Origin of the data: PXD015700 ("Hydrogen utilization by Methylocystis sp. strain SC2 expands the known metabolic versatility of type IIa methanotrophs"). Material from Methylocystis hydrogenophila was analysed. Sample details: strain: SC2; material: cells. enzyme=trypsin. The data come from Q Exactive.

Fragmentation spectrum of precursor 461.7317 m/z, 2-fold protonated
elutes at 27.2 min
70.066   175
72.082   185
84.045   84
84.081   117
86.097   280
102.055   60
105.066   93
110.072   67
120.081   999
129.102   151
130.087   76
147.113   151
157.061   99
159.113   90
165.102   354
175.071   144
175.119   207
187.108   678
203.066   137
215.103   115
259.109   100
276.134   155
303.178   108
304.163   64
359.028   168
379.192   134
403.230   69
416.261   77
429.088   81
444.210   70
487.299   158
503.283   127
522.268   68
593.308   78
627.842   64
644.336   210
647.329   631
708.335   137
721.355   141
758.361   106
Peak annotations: y1 +R at 175.119, y2 +Q at 303.178, y3 +I at 416.261, y4 +A at 487.299, y5 +C(cam) at 647.329, b2 +FQ at 276.134, y6-NH3 at 758.361, b2-NH3 at 259.109, Q-NH3 immonium at 84.045, L/I immonium at 86.097, F immonium at 120.081
Assignment: FQC(cam)AIQR
Estimated confidence: 0.99
Formula: C39H63N13O11S | Mass error: -0.2 ppm | Share of listed intensity explained: 41% | Bonds covered: 5 of 6 | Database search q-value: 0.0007 | Neutral mass: 921.449 Da